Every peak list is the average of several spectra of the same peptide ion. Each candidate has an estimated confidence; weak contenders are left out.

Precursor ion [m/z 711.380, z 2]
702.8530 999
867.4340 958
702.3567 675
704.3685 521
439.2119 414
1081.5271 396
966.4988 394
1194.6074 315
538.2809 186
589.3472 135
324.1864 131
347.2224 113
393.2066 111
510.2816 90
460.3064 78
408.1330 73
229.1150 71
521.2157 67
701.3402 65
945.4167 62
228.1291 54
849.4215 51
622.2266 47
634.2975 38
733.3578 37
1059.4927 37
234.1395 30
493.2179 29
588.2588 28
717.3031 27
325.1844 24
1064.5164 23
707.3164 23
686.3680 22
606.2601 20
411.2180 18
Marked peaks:
| m/z | ion |
|---|---|
| 228.1291 | b2+ |
| 229.1150 | internal LD |
| 234.1395 | y2+ |
| 324.1864 | b3-NH3+ |
| 325.1844 | b3-NH3+ M+1 |
| 347.2224 | y3+ |
| 408.1330 | internal YDE |
| 439.2119 | b4-NH3+ |
| 460.3064 | y4+ |
| 521.2157 | internal YDEI |
| 538.2809 | b5-NH3+ |
| 589.3472 | y5+ |
| 686.3680 | y6-H2O+ |
| 701.3402 | b6-NH3+ |
| 702.3567 | parent-H2O++ |
| 702.8530 | parent-NH3++ |
| 704.3685 | y6+ |
| 849.4215 | y7-H2O+ |
| 867.4340 | y7+ |
| 945.4167 | b8-NH3+ |
| 966.4988 | y8+ |
| 1081.5271 | y9+ |
| 1194.6074 | y10+ |
Proposed sequence: QVLDVYDEILSK
Confidence: 99%
Mods: none
Formula: C64H104N14O22
Order not shown by the fragments: Q1-V2, S11-K12

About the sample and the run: Origin (species): Zea mays. Fragmented by CID.